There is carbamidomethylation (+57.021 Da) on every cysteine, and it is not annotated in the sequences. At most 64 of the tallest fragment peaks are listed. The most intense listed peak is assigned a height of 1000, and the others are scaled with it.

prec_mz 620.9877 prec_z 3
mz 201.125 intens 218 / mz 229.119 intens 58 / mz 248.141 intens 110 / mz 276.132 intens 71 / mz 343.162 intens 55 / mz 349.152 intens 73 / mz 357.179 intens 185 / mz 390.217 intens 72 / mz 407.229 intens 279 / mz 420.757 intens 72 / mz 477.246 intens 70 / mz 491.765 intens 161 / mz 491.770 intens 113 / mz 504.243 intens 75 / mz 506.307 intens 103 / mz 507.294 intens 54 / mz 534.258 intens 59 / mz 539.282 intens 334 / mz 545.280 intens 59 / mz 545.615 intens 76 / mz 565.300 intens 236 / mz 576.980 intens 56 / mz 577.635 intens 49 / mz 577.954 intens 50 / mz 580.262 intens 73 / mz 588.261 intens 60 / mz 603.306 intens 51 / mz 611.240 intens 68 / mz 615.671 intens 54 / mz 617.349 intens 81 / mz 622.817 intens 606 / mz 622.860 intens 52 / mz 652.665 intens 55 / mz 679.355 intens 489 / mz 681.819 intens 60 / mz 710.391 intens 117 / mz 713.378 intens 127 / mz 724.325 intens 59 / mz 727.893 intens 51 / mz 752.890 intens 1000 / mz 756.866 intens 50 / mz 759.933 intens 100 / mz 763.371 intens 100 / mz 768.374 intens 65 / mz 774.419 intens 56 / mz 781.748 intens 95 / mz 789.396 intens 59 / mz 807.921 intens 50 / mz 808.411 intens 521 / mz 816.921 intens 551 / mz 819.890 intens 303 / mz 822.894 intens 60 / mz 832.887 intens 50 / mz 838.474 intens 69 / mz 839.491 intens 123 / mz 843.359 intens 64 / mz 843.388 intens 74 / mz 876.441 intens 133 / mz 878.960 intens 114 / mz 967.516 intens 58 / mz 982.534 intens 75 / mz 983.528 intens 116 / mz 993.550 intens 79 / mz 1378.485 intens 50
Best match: DLQFLDFGSGFKVPYK - confident, 99%
Modified residues: none; Elemental formula: C90H129N19O24; Monoisotopic mass: 1859.9458 Da; Error: -2.4 ppm; Cleavages seen: 9 of 15; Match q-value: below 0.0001; Protein match: Diaminopimelate decarboxylase (lysA, A0ABY0LP54); Location: 232-247; Observed mass: 1859.941 Da
Interpreted peaks:
201.125 → a2
229.119 → b2
248.141 → internal-QF-CO
276.132 → internal-QF
349.152 → internal-FGSG
357.179 → b3
407.229 → y3
491.770 → y9^2
504.243 → b4
506.307 → y4
565.300 → y10^2
622.817 → y11^2
679.355 → y12^2
752.890 → y13^2
807.921 → y14-H2O^2
808.411 → y14-NH3^2
816.921 → y14^2
838.474 → y7
982.534 → y9

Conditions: Species: Flavobacterium sp. F52. Sample details: strain: DSM2064 (UW101); material: whole cells; medium: minimal A medium with glucose. Peptides were produced with trypsin as the protease. Recorded on Orbitrap Fusion.